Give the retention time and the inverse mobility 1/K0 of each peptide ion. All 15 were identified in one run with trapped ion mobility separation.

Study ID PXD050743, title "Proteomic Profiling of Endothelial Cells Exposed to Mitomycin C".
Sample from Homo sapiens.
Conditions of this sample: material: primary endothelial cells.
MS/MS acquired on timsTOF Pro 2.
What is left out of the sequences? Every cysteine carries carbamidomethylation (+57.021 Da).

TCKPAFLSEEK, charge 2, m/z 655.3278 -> 1/K0 0.929, RT 16.0 min
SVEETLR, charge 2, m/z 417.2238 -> 1/K0 0.759, RT 10.4 min
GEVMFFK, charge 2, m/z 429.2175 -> 1/K0 0.763, RT 32.8 min
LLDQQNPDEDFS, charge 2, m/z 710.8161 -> 1/K0 0.977, RT 26.3 min
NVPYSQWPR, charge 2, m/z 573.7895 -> 1/K0 0.854, RT 24.1 min
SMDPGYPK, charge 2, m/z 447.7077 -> 1/K0 0.785, RT 11.4 min
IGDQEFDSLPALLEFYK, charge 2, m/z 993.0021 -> 1/K0 1.137, RT 61.5 min
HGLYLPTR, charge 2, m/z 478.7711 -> 1/K0 0.823, RT 18.0 min
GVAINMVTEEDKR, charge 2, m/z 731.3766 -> 1/K0 1.018, RT 20.9 min
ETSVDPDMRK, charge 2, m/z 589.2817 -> 1/K0 0.865, RT 8.3 min
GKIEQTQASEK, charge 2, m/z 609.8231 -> 1/K0 0.884, RT 5.5 min
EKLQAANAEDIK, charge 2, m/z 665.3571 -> 1/K0 0.976, RT 11.2 min
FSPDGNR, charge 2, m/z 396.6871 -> 1/K0 0.730, RT 7.2 min
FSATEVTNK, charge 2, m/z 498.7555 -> 1/K0 0.812, RT 12.5 min
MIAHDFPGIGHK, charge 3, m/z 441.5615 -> 1/K0 0.734, RT 20.4 min